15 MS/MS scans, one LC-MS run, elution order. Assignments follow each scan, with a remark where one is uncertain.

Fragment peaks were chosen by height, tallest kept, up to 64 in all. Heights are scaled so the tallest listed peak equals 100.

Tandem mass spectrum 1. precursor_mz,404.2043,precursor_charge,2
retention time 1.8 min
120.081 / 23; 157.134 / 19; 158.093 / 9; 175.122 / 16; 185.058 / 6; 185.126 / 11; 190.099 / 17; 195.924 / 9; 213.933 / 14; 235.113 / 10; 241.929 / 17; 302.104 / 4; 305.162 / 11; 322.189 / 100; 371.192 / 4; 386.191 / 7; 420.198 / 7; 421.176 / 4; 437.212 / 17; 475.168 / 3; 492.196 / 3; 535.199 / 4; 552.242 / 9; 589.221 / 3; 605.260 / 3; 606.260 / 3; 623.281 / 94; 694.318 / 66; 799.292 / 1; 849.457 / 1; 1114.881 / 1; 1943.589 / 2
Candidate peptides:
#1 LAADDFR	0.95
Error: +2.2 ppm; Share of listed intensity explained: 74%; Observed mass: 806.394 Da
Explained peaks:
120.081 imm. F
157.134 a2
158.093 y1-NH3
185.126 b2
305.162 y2-NH3
322.189 y2
371.192 b4
437.212 y3
552.242 y4
605.260 y5-H2O
606.260 y5-NH3
623.281 y5
694.318 y6

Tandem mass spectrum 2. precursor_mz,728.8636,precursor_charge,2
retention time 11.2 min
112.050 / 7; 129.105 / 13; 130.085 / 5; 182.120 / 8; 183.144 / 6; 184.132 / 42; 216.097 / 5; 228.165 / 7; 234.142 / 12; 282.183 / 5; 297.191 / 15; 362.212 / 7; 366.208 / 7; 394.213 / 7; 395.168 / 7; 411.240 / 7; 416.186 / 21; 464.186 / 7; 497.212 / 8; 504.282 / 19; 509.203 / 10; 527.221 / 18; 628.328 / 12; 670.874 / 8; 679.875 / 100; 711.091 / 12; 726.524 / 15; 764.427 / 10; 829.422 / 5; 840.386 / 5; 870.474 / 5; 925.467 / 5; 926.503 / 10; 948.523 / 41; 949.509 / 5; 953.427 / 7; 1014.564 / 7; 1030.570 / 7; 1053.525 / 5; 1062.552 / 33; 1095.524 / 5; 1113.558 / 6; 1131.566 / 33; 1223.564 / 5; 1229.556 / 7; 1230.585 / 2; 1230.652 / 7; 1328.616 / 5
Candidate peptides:
#1 KVS[+79.9663]NPSFIAAQSK	0.99
Error: +0.2 ppm; Share of listed intensity explained: 56%; Observed mass: 1455.713 Da
Explained peaks:
130.085 y1-NH3
216.097 internal QS
234.142 y2
297.191 b3-H3PO4
395.168 b3
411.240 b4-H3PO4
504.282 y5
509.203 b4
679.875 prec-H3PO4^2
764.427 y7
926.503 b9-H3PO4
948.523 y9
1062.552 y10
1095.524 b10
1131.566 y11-H3PO4
1223.564 b11
1229.556 y11
1230.652 y12-H3PO4
1328.616 y12

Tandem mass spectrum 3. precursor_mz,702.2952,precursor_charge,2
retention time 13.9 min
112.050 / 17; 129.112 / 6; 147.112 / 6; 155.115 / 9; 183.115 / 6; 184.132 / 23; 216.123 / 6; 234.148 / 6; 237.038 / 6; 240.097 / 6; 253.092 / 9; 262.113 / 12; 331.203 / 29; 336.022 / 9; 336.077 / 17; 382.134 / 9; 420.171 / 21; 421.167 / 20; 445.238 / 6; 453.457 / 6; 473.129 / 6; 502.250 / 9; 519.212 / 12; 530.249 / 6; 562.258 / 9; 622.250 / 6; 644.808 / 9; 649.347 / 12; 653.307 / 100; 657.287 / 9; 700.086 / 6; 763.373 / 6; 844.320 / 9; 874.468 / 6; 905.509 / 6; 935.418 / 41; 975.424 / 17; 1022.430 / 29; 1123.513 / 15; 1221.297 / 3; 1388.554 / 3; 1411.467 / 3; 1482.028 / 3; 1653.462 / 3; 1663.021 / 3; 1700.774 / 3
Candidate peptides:
#1 S[+79.9663]ITSGDNFGNPSK	0.99
Error: -0.5 ppm; Share of listed intensity explained: 48%; Observed mass: 1402.576 Da
Explained peaks:
147.112 y1
183.115 b2-H3PO4
234.148 y2
253.092 a2
331.203 y3
382.134 b3
445.238 y4
562.258 y11^2
653.307 prec-H3PO4^2
657.287 b7-H3PO4
763.373 y7
935.418 y9
975.424 b10-H3PO4
1123.513 y11

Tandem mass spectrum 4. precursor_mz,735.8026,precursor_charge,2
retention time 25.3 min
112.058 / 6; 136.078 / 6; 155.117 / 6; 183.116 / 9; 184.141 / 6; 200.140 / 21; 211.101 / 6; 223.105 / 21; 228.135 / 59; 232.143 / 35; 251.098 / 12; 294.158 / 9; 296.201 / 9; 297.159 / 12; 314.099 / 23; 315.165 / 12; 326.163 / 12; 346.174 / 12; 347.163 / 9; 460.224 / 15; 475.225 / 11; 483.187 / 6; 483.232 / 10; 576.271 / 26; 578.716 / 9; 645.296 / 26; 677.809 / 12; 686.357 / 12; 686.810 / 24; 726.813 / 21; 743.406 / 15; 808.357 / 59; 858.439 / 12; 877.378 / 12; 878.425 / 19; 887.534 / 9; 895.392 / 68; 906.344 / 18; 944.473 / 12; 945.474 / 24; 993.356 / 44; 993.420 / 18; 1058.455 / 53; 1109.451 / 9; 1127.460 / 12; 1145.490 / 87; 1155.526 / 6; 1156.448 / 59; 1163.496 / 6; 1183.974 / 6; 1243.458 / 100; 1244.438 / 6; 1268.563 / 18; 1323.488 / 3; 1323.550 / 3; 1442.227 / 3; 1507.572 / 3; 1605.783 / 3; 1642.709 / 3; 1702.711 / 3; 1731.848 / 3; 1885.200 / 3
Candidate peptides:
#1 NLSYSYS[+79.9663]TGADGR	0.90
Error: +5.6 ppm; Share of listed intensity explained: 65%; Observed mass: 1469.591 Da
Explained peaks:
136.078 imm. Y
200.140 a2
228.135 b2
232.143 y2
297.159 b3-H2O
315.165 b3
347.163 y3
460.224 b4-H2O
475.225 y5
576.271 y6
578.716 y10^2
645.296 y7-H3PO4
686.810 prec-H3PO4^2
808.357 y8-H3PO4
895.392 y9-H3PO4
906.344 y8
993.356 y9
1058.455 y10-H3PO4
1145.490 y11-H3PO4
1156.448 y10
1243.458 y11

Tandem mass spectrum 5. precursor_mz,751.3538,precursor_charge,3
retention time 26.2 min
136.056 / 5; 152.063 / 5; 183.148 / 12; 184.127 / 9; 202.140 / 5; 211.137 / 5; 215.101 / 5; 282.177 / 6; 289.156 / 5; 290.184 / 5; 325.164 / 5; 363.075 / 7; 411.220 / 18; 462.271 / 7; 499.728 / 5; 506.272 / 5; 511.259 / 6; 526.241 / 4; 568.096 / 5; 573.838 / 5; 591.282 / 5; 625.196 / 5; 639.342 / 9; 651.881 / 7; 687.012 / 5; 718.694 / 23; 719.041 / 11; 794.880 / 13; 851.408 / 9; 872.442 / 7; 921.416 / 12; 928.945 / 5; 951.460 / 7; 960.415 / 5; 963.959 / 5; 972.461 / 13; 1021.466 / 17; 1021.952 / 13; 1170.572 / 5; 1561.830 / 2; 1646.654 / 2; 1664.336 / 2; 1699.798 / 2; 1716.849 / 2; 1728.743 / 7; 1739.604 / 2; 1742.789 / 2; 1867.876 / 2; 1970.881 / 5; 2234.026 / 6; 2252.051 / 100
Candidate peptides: not identified
Observed mass: 2251.040 Da

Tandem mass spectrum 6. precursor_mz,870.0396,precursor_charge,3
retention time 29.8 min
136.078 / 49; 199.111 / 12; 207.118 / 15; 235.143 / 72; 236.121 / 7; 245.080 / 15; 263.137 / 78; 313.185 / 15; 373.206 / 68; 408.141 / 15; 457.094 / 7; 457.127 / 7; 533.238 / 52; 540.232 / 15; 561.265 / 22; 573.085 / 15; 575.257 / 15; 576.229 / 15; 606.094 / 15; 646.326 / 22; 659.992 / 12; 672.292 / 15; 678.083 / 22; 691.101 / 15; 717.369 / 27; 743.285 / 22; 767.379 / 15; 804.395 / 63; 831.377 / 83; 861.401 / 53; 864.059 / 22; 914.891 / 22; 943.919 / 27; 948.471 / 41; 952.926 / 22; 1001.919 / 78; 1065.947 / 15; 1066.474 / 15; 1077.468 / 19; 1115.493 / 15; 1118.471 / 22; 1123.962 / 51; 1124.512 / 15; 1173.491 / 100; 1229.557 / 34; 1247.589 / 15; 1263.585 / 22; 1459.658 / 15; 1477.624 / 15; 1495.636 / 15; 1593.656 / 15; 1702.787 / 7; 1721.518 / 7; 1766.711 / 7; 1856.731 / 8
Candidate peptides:
#1 YVVDEPSKDETTS[+79.9663]ESGSALC[+57.0215]PEK	0.55
#2 YVVDEPSKDETTSES[+79.9663]GSALC[+57.0215]PEK	0.15
#3 YVVDEPSKDETT[+79.9663]SESGSALC[+57.0215]PEK	0.15
#4 YVVDEPSKDET[+79.9663]TSESGSALC[+57.0215]PEK	0.05
The peaks do not settle the modification site.
Observed mass: 2607.097 Da
Explained peaks (top candidate):
136.078 imm. Y
235.143 a2
263.137 b2
313.185 internal PSK
373.206 y3
533.238 y4
646.326 y5
717.369 y6
804.395 y7
861.401 y8
952.926 y18-H3PO4^2
1001.919 y18^2
1077.468 y10
1118.471 b20^2
1123.962 y20^2
1124.512 y21-H3PO4^2
1173.491 y21^2
1263.585 b11
1477.624 y14-H3PO4

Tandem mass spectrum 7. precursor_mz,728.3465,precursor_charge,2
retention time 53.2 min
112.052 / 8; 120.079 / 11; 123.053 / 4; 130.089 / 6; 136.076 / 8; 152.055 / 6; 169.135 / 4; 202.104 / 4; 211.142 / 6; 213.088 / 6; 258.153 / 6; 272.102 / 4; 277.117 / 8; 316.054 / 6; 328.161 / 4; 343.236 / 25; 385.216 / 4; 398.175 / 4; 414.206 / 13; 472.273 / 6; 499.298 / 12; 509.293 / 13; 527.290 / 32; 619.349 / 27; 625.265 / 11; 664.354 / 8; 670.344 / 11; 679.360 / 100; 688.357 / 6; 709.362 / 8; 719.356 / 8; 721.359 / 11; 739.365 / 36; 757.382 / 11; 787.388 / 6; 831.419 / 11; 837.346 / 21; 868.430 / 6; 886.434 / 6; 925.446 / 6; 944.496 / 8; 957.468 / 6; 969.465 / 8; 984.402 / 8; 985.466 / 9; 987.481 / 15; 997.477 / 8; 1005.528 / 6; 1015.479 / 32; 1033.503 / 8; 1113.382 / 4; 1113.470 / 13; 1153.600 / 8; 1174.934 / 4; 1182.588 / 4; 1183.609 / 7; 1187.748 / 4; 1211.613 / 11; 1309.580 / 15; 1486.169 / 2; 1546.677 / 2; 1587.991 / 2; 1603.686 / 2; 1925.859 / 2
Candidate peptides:
#1 RTSS[+79.9663]IPDFEPVK	0.60
#2 RTS[+79.9663]SIPDFEPVK	0.35
The peaks do not settle the modification site.
Observed mass: 1454.678 Da
Explained peaks (top candidate):
120.079 imm. F
211.142 internal IP
258.153 b2
277.117 internal FE
328.161 b3-NH3
343.236 y3
414.206 b4-H3PO4
472.273 y4
527.290 b5-H3PO4
619.349 y5
625.265 b5
679.360 prec-H3PO4^2
719.356 prec-H2O^2
739.365 b7-H3PO4
831.419 y7
837.346 b7
886.434 b8-H3PO4
944.496 y8
984.402 b8
1015.479 b9-H3PO4
1113.470 b9
1211.613 b11-H3PO4
1309.580 b11

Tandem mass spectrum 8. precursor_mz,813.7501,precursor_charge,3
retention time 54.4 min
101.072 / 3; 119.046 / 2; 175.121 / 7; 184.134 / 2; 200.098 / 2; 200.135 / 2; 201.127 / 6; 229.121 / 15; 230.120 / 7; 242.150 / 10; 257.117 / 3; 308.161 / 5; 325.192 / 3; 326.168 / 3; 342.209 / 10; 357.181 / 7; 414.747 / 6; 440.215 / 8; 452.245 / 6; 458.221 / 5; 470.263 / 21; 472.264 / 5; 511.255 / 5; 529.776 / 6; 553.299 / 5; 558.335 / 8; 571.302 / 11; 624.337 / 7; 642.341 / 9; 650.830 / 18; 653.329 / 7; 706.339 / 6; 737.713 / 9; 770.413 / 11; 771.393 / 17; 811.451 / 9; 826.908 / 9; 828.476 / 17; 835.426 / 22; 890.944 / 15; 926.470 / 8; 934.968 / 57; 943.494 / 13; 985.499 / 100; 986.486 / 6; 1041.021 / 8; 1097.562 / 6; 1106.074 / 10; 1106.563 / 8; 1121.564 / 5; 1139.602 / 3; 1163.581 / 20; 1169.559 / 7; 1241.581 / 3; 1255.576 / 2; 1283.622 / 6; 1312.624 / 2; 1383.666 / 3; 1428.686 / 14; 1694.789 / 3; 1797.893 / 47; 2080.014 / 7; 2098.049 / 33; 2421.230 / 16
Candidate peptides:
#1 IDLQTAQQLQNQDDNRGNIVR	0.99
Error: +0.9 ppm; Share of listed intensity explained: 84%; Observed mass: 2438.228 Da
Explained peaks:
101.072 imm. Q
175.121 y1
201.127 a2
229.121 b2
242.150 internal LQ
357.181 internal DLQ
414.747 y7^2
452.245 b4-H2O
470.263 b4
472.264 y8^2
529.776 y9^2
553.299 b5-H2O
558.335 y5
571.302 b5
624.337 b6-H2O
642.341 b6
650.830 y11^2
706.339 y12-NH3^2
737.713 y19^3
770.413 b7
771.393 y13^2
811.451 y7-NH3
826.908 y14-NH3^2
828.476 y7
835.426 y14^2
890.944 y15-NH3^2
926.470 y8-NH3
934.968 y16^2
943.494 y8
985.499 y17^2
1041.021 y18-NH3^2
1097.562 y19-NH3^2
1106.074 y19^2
1139.602 b10
1163.581 y20^2
1169.559 y10-NH3
1283.622 y11-NH3
1428.686 y12
1797.893 y15
2080.014 y18-H2O
2098.049 y18

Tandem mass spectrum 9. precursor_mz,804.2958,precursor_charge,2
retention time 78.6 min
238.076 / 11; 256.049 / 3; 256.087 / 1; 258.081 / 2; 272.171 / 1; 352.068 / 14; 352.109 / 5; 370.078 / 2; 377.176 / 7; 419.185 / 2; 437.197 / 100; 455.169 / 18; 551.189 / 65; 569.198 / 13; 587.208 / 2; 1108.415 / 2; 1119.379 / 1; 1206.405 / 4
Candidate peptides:
#1 GSSGISDDM[+15.9949]ESSS[+79.9663]PR	0.35
#2 GSSGISDDM[+15.9949]ES[+79.9663]SSPR	0.10
#3 GSSGISDDM[+15.9949]ESS[+79.9663]SPR	0.10
#4 something else	0.45
The peaks do not settle the modification site.
Observed mass: 1606.577 Da
Explained peaks (top candidate):
272.171 y2
551.189 y9-H2O^2
1108.415 y10-H3PO4
1119.379 y9
1206.405 y10

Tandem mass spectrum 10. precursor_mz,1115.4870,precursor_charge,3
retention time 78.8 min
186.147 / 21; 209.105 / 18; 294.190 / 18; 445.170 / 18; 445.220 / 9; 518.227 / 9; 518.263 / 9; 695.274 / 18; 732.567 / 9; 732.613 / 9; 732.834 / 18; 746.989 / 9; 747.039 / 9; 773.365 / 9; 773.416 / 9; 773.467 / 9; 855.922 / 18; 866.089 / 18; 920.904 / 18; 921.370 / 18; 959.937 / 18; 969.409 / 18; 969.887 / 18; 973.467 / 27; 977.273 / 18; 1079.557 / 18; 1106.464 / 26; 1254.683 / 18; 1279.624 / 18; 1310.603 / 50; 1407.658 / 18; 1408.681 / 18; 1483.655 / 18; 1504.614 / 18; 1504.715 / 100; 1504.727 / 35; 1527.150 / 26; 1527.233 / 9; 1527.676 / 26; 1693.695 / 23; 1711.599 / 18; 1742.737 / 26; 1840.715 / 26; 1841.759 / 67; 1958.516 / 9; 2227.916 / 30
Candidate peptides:
#1 YQSTY[+79.9663]EGYGSPIREEPPPPYSYSEPQSR	0.25
#2 YQSTYEGY[+79.9663]GSPIREEPPPPYSYSEPQSR	0.15
#3 YQSTYEGYGS[+79.9663]PIREEPPPPYSYSEPQSR	0.15
#4 something else	0.45
The peaks do not settle the modification site.
Observed mass: 3343.439 Da
Explained peaks (top candidate):
959.937 y16^2
969.409 b16^2
1106.464 b19-NH3^2
1310.603 y11
1407.658 y12
1483.655 y25^2
1504.715 y13
1527.150 y26^2
1693.695 b14-H2O
1840.715 b15

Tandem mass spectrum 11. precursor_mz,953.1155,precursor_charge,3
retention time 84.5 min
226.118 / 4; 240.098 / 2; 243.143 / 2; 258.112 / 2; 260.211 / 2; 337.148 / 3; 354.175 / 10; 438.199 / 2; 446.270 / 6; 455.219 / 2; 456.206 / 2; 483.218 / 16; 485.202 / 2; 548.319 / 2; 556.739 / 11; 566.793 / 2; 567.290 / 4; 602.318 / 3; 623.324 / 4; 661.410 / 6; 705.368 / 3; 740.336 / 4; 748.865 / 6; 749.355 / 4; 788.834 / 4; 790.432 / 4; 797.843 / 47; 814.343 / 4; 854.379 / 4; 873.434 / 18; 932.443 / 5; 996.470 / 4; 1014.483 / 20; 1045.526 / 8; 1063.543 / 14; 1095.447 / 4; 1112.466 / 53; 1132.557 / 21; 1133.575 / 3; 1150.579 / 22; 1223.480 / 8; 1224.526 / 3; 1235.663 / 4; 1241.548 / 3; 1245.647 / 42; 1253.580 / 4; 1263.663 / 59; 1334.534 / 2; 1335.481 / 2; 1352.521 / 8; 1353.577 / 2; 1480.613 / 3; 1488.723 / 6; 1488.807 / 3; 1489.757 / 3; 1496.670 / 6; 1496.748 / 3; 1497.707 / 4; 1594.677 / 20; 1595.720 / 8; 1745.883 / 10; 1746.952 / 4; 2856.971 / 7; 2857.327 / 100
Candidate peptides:
#1 SLPLHIEDSASLPQQEPNSNSS[+79.9663]GEIK	0.45
#2 SLPLHIEDSASLPQQEPNSNS[+79.9663]SGEIK	0.40
#3 something else	0.15
The peaks do not settle the modification site.
Protein's organism: Arabidopsis thaliana; Observed mass: 2856.325 Da
Explained peaks (top candidate):
226.118 internal PQ
240.098 internal QE-H2O
258.112 internal QE
354.175 internal PQQ
483.218 internal PQQE
548.319 b5
556.739 y10^2
566.793 b11-H2O^2
602.318 y6-H3PO4
623.324 b12-H2O^2
661.410 b6
748.865 y14-H3PO4^2
788.834 y14-H2O^2
790.432 b7
797.843 y14^2
814.343 y7
854.379 y15^2
873.434 b16^2
1014.483 y10-H3PO4
1045.526 b10-H2O
1063.543 b10
1095.447 y10-NH3
1112.466 y10
1132.557 b11-H2O
1150.579 b11
1223.480 y11-H2O
1235.663 a12
1245.647 b12-H2O
1263.663 b12
1352.521 y12-NH3
1480.613 y13-NH3
1496.670 y14-H3PO4
1594.677 y14
1745.883 b16
2857.327 prec

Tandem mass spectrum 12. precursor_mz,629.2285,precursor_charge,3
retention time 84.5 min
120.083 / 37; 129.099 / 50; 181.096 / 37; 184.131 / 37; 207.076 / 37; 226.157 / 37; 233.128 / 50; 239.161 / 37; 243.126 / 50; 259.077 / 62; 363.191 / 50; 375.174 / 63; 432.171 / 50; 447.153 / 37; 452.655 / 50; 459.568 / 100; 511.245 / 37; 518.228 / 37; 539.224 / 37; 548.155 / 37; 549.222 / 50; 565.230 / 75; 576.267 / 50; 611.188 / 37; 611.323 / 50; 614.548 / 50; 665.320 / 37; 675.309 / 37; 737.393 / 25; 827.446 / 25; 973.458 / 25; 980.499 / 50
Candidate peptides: unknown
Observed mass: 1884.664 Da

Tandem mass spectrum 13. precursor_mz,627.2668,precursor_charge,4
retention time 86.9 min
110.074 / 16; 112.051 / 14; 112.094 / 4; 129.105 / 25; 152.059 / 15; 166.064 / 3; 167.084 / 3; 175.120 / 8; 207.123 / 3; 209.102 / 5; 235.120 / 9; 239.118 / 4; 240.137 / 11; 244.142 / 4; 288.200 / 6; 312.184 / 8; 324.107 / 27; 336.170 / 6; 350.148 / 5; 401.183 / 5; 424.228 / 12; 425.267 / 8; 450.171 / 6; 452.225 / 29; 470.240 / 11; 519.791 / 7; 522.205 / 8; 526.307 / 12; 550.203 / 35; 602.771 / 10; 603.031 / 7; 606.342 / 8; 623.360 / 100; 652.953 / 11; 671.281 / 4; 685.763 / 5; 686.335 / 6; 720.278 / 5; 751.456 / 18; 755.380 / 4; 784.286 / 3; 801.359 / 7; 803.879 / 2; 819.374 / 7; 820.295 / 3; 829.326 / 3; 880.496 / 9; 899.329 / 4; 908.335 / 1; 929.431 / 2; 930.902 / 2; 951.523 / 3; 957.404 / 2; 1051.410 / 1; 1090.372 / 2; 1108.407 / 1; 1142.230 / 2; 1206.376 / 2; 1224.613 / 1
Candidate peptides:
#1 RS[+79.9663]PEPHDSS[+79.9663]EADSAEKPTHIR	0.60
#2 RS[+79.9663]PEPHDS[+79.9663]SEADSAEKPTHIR	0.35
The peaks do not settle the modification site.
Observed mass: 2505.038 Da
Explained peaks (top candidate):
110.074 imm. H
175.120 y1
207.123 internal PH-CO
235.120 internal PH
288.200 y2
312.184 y5^2
324.107 b2
401.183 b7-H3PO4^2
425.267 y3
450.171 b7^2
452.225 b4-H3PO4
519.791 y9^2
522.205 a4
526.307 y4
550.203 b4
602.771 prec-H3PO4^4
606.342 y5-NH3
623.360 y5
652.953 y17^3
685.763 b12-H3PO4^2
686.335 b6-H3PO4
751.456 y6
755.380 y14-H3PO4^2
801.359 b7-H3PO4
829.326 b15-H3PO4^2
880.496 y7
899.329 b7
951.523 y8
1224.613 y11

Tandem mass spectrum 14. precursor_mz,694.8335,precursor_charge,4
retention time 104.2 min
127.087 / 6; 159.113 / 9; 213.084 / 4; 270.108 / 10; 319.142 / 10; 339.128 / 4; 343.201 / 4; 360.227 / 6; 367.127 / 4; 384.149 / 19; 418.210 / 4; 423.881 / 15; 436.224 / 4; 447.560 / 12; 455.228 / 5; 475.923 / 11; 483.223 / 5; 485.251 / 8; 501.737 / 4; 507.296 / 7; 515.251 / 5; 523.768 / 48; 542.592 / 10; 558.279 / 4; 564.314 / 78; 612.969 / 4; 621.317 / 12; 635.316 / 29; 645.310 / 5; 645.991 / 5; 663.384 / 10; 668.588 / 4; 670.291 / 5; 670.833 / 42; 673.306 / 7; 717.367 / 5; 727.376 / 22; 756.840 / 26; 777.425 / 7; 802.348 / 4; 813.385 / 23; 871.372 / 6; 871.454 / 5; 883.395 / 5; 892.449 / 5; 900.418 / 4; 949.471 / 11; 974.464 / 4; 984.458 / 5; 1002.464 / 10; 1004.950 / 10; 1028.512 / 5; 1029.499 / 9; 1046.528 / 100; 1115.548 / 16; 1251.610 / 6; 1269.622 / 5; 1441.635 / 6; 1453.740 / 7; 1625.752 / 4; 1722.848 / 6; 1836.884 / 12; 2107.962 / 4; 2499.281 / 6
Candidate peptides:
#1 VSDDAIQQANRAAIDSHLM[+15.9949]QM[+15.9949]SSQK	0.50
#2 something else	0.50
Observed mass: 2775.305 Da
Explained peaks:
159.113 a2
635.316 b12^2
670.833 b13^2
727.376 b14^2
871.372 y7
984.458 y8
1251.610 b12-H2O
1269.622 b12
1453.740 b14

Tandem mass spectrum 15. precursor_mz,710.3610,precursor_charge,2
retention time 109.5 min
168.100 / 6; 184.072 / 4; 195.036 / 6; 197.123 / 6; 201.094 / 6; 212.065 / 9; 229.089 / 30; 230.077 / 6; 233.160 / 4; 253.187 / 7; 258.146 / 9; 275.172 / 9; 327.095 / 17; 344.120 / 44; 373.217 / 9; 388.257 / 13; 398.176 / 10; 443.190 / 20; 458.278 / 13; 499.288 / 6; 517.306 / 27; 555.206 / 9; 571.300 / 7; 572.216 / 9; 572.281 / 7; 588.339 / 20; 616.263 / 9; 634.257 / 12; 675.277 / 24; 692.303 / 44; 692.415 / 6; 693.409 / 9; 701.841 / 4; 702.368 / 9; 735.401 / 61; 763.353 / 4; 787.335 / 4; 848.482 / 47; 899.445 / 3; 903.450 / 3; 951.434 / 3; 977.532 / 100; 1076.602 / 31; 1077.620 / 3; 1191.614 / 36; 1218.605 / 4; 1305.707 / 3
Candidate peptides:
#1 NNDVELFAELQK	0.99
Error: +2.3 ppm; Share of listed intensity explained: 70%; Observed mass: 1418.707 Da
Explained peaks:
201.094 a2
212.065 b2-NH3
229.089 b2
230.077 internal ND
258.146 y2-NH3
275.172 y2
327.095 b3-NH3
344.120 b3
388.257 y3
443.190 b4
499.288 y4-H2O
517.306 y4
555.206 b5-NH3
571.300 y5-NH3
588.339 y5
701.841 prec-NH3^2
735.401 y6
848.482 y7
977.532 y8
1076.602 y9
1191.614 y10

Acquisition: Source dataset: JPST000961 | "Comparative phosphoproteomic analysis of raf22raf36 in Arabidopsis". In terms of species, the sample is from Arabidopsis thaliana. Phosphopeptide-enriched protein digests from Arabidopsis plants analysed by LC-MS/MS on a TripleTOF 5600. Cleaved with trypsin. The spectra were recorded on TripleTOF 5600.